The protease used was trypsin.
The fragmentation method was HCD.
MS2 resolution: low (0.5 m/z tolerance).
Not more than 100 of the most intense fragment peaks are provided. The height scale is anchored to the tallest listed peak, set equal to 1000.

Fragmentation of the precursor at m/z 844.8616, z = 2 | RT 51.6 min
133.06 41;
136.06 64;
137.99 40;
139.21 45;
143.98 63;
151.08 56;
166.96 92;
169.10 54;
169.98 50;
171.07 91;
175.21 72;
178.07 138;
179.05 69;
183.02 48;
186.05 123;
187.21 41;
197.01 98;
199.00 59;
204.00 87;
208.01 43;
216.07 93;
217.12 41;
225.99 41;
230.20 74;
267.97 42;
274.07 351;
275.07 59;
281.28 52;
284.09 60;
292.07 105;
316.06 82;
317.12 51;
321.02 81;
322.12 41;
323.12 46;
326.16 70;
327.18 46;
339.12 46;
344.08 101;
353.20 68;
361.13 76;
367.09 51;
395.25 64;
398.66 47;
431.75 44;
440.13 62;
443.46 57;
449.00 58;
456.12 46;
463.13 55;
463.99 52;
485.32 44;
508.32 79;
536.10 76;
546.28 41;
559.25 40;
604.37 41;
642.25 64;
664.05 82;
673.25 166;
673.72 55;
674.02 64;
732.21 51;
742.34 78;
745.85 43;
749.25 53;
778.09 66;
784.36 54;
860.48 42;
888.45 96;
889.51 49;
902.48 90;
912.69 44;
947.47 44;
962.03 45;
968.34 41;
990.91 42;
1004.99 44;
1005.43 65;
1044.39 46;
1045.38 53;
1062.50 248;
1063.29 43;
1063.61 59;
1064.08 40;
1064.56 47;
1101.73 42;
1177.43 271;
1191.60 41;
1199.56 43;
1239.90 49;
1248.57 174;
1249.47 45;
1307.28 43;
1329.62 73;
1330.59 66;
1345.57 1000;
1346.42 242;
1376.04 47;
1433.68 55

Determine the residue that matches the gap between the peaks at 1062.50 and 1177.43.
Here the gap is 114.93, a match for aspartate (D) with its residue mass of 115.03.

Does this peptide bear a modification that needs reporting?
Yes, record carbamidomethylation on C8 and carbamidomethylation on C9.

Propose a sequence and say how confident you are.
GANTPADC[Carbamidomethyl]C[Carbamidomethyl]FSFVSR
Chance of being right: 0.99
Next best: nothing close

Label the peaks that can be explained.
1345.57 y(11)
1177.43 y(9)
1062.50 y(8)
1346.42 y(11) M+1
1248.57 y(10)
673.25 y(11)^2+
344.08 b(4)
902.48 y(7)
316.06 a(4)
508.32 y(4)
742.34 y(6)
361.13 y(3)
175.21 y(1)
326.16 b(4)-H2O
1045.38 y(8)-NH3
1044.39 y(8)-H2O
1249.47 y(10) M+1
947.47 b(9)
225.99 b(3)-NH3

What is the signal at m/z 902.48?
m/z 902.48 is identified as y(7), representing the last 7 residues (CFSFVSR), charge 1+.

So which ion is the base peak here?
At m/z 1345.57: y(11), corresponding to the last 11 residues (PADCCFSFVSR), charge 1+.

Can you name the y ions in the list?
y1, y3, y4, y6, y7, y8, y9, y10 and y11.